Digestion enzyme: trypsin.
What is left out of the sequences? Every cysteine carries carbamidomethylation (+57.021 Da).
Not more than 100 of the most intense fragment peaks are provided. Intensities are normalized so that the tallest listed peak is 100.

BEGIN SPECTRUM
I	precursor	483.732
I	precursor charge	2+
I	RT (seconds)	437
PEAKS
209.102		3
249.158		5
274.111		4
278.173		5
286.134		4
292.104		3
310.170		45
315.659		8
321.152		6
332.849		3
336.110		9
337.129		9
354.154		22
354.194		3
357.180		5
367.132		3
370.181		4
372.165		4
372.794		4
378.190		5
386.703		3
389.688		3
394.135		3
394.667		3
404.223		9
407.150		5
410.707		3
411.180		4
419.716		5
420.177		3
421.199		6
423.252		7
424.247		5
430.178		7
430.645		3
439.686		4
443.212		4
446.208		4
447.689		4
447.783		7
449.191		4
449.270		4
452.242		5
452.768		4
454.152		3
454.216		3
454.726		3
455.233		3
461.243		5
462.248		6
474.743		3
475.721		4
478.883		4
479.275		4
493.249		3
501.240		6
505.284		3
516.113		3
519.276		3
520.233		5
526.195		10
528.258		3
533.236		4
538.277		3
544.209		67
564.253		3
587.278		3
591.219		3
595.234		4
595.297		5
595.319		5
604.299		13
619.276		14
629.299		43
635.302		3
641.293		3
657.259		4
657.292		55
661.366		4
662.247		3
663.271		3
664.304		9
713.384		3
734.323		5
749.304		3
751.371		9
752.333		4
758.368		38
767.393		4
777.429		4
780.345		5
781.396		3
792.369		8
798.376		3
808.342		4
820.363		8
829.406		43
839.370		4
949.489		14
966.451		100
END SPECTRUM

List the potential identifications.
HAYGDIYK, probability 0.99

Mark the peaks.
209.102 → b2
310.170 → y2
354.154 → b3-H2O
372.165 → b3
411.180 → b4-H2O
423.252 → y3
526.195 → b5-H2O
538.277 → y4
544.209 → b5
595.319 → y5
629.299 → a6
657.292 → b6
758.368 → y6
792.369 → a7
820.363 → b7
829.406 → y7

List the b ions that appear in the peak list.
b2, b3, b5, b6 and b7.

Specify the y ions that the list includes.
y2, y3, y4, y5, y6 and y7.

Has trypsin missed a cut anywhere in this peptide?
Missed sites: 0.